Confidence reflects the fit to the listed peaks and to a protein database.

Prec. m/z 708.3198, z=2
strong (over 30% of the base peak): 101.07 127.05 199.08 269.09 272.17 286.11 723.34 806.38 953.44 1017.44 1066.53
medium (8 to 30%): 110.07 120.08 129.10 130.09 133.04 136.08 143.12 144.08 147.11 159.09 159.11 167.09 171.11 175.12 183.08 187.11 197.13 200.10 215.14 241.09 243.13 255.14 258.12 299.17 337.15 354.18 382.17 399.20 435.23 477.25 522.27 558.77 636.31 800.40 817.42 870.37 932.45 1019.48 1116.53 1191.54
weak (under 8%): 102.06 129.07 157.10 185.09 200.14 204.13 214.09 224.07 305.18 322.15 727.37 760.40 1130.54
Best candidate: [+57.0215]-NNIFM[+15.9949]SNSYPR (55%)
Precursor neutral mass: 1414.625 Da
Annotated peaks:
120.08	immonium F
136.08	immonium Y
144.08	a1
175.12	y1
255.14	y2-17
258.12	a2
269.09	b2-17
272.17	y2
286.11	b2
382.17	b3-17
399.20	b3
435.23	y3
522.27	y4
636.31	y5
723.34	y6
806.38	y7-64
870.37	y7
953.44	y8-64
1017.44	y8
1066.53	y9-64
1130.54	y9

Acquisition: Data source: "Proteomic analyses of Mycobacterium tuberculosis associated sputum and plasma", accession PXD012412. The study's record names Mycobacterium tuberculosis and Homo sapiens. Conditions of this sample: extract: FASP tryptic digest. Digestion was done with trypsin. Fragmentation by HCD; spectra measured on Q Exactive.